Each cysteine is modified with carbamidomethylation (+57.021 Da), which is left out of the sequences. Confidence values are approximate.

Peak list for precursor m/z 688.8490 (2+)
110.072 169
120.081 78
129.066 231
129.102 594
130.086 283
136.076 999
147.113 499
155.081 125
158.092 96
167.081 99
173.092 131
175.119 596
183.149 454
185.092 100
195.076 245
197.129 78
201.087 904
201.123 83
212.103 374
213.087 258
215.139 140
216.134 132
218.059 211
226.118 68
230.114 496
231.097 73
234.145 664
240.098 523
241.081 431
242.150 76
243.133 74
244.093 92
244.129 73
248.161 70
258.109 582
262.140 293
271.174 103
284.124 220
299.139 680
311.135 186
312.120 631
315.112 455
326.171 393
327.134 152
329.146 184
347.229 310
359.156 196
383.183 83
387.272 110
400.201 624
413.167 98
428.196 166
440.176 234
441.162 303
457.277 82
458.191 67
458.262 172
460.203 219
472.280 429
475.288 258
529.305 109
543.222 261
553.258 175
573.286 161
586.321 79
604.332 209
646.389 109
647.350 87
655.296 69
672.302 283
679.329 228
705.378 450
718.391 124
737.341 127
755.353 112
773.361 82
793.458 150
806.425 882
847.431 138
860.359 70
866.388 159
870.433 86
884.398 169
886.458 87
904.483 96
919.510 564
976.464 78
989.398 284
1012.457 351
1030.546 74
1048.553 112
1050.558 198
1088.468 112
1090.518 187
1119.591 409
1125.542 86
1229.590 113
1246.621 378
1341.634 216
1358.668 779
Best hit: QEAELTTEQISK (99%)
Mods: none
Molecular formula: C57H97N15O24
Monoisotopic mass: 1375.6831 Da
Bonds covered: 10 of 11
Measured neutral mass: 1375.683 Da
Stretches of unproven order: Q1-E2
Peak annotations: 806.425 y7, 234.145 y2, 312.120 b3-NH3, 129.102 y1-H2O, 258.109 b2, 919.510 y8, 240.098 b2-H2O, 147.113 y1, 230.114 a2, 705.378 y6, 241.081 b2-NH3, 1119.591 y10, 1012.457 b9-H2O, 347.229 y3, 441.162 b4-NH3, 130.086 y1-NH3, 475.288 y4, 440.176 b4-H2O, 460.203 internal TTEQ, 604.332 y5, 359.156 internal TEQ, 311.135 b3-H2O, 329.146 b3, 553.258 b5-H2O, 458.262 y4-NH3, 884.398 b8-H2O, 216.134 y2-H2O, 755.353 b7-H2O, 1048.553 y9, 1125.542 b10-H2O, 457.277 y4-H2O, 773.361 b7, 586.321 y5-H2O, 1030.546 y9-H2O, 655.296 b6-NH3, 458.191 b4

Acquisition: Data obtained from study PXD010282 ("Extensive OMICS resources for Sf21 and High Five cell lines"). Species in the dataset: Spodoptera frugiperda and Trichoplusia ni. Digested with trypsin. Multiply charged fragments may be listed at their singly charged m/z, since the data were charge-deconvoluted.